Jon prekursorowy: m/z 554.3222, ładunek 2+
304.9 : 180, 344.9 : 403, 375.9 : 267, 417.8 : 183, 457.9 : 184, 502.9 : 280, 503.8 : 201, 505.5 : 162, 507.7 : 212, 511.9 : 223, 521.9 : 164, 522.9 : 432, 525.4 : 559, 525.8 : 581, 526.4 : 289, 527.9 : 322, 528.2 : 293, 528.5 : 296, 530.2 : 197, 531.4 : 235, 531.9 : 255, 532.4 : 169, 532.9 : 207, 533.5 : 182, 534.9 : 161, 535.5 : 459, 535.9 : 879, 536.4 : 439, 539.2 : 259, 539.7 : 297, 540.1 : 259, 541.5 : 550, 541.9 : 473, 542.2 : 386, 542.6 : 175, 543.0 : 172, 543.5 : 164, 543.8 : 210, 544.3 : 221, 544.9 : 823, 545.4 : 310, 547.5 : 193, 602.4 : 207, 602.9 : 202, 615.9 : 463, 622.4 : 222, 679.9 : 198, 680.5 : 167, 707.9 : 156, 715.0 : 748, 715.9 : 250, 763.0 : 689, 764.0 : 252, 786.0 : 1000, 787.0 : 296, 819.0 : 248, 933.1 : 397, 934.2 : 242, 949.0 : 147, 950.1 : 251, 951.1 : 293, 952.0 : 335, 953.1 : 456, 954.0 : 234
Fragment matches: 344.9 -> b1 | 375.9 -> y3-NH3 | 502.9 -> b3 | 544.9 -> parent-H2O^2+ | 615.9 -> b4 | 715.0 -> b5 | 715.9 -> b5 iso1 | 763.0 -> y7 | 764.0 -> y7 iso1 | 786.0 -> b6 | 787.0 -> b6 iso1 | 933.1 -> b7 | 934.2 -> b7 iso1
Rank 1: [+229.1629]-N[+0.9840]GTLVAFR - 98%
Modifications: a TMT 6/10/11-plex tag on the N-terminus and deamidation on N1 | Molecular formula: C47[13C]4H83N12[15N]O14 | Source protein: Proteoglycan 4 (PRG4, Q92954) | Organism: Homo sapiens | Measured neutral mass: 1106.630 Da | Order not shown by the fragments: G2-T3

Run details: The sample was obtained from Homo sapiens. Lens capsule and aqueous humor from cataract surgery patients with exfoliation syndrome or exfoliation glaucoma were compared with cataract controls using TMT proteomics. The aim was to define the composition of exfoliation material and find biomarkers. Sample conditions: material: lens capsule; fraction: 23% acetonitrile elution step. Digestion: trypsin. The fragmentation method was CID, and the measurements were made on Orbitrap Fusion. MS2 resolution: low (0.5 m/z tolerance).